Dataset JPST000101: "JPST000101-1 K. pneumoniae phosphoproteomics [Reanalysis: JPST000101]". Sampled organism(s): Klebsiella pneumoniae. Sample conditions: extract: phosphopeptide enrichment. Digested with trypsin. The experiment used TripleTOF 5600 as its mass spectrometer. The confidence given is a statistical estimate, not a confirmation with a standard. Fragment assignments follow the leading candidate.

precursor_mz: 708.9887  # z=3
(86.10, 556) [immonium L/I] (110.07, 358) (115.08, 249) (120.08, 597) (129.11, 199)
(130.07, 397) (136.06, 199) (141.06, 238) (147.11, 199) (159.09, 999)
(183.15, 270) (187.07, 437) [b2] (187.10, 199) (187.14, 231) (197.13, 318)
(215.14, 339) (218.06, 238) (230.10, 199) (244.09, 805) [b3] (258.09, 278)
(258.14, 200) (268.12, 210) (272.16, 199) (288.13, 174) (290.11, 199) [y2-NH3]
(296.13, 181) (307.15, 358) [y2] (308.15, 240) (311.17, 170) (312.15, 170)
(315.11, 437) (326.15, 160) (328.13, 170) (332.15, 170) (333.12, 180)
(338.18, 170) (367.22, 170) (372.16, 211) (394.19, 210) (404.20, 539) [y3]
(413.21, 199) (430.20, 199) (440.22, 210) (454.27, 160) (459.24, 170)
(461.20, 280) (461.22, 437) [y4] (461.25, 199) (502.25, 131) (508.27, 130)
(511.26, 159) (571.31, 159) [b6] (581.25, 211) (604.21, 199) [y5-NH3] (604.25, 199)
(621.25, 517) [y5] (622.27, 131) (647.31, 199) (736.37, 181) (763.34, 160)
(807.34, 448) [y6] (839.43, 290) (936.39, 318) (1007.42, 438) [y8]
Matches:
  ADGLTLVDFWAEWC(cam)GPC(cam)K (confidence 99%)
Mods: carbamidomethylation on C14 and carbamidomethylation on C17
Chemical formula: C96H137N23O28S2
Monoisotopic mass: 2123.9445 Da
Precursor mass error: -0.1 ppm
Backbone bonds with an ion: 9 of 17
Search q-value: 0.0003
Species: Klebsiella pneumoniae
Neutral mass: 2123.944 Da
Residues the ladder does not order: A1-D2, L4-L6, V7-W10, A11-E12, C17-K18